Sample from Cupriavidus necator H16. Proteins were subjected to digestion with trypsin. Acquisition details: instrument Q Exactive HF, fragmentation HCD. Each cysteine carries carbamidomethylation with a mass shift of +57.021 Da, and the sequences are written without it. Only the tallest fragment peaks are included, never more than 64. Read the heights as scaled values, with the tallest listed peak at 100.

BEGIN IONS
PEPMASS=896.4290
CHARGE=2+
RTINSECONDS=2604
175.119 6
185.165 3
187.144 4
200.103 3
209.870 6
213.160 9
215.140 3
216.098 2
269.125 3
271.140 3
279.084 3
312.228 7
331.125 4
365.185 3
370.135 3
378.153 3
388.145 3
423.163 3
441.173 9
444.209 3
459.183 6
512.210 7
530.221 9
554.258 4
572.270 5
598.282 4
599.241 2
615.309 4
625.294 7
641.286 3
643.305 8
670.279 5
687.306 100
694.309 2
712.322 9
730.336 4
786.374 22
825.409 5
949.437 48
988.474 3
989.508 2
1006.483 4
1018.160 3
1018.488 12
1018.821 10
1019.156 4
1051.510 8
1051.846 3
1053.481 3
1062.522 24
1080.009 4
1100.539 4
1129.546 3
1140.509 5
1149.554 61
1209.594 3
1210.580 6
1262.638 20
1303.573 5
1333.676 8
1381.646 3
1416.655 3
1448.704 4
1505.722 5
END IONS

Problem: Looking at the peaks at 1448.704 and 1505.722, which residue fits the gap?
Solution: Spacing 57.018 -> glycine (G), residue mass 57.021.

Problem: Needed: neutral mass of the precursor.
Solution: In daltons, 1790.843, from (m/z − 1.00728) × 2.

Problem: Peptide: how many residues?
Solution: Its length is 18 residues.

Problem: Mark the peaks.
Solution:
175.119  y1
687.306  y6
786.374  y7
949.437  y8
1062.522  y9
1149.554  y10
1262.638  y11
1333.676  y12
1448.704  y13
1505.722  y14
200.103  b3
459.183  b6
530.221  b7
643.305  b8
730.336  b9
1006.483  b11
670.279  y6-NH3
269.125  b4-H2O
441.173  b6-H2O
512.210  b7-H2O
625.294  b8-H2O
712.322  b9-H2O
825.409  b10-H2O
988.474  b11-H2O
615.309  a8
216.098  GAS internal
331.125  ASGD internal

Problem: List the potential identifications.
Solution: AGASGDALSIYVPGNDER - 99%